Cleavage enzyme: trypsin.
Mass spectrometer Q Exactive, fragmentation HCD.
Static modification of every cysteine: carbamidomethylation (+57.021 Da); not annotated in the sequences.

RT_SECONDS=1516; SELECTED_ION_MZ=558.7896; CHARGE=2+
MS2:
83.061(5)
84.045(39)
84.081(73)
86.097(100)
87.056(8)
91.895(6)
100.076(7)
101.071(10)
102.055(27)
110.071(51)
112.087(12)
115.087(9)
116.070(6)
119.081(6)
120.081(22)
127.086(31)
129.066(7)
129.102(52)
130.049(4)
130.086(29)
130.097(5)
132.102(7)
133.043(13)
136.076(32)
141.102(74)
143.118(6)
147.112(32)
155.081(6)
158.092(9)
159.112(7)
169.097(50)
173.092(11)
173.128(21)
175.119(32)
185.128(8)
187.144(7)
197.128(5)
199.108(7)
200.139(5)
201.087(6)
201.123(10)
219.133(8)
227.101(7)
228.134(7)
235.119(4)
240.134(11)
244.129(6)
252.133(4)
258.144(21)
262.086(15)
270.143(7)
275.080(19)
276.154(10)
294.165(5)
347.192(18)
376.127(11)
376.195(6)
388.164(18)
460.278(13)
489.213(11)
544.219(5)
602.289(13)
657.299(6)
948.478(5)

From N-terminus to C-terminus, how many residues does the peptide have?
Peptide length = 10 residues.

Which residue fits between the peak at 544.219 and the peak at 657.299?
With a residue mass of 113.084, leucine or isoleucine (L/I) matches the gap of 113.080.

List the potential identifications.
PATCNLLAEK
ID confidence: secure, 99%

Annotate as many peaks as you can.
147.112,y1+
276.154,y2+
347.192,y3+
460.278,y4+
948.478,y8+
169.097,b2+
270.143,b3+
544.219,b5+
657.299,b6+
129.102,y1-H2O+
130.086,y1-NH3+
258.144,y2-H2O+
252.133,b3-H2O+
141.102,a2+
376.127,internal TCN
388.164,internal CNL
489.213,internal TCNL
84.045,E-H2O immonium
84.081,K-NH3 immonium
86.097,L/I immonium
87.056,N immonium
102.055,E immonium
133.043,C(cam) immonium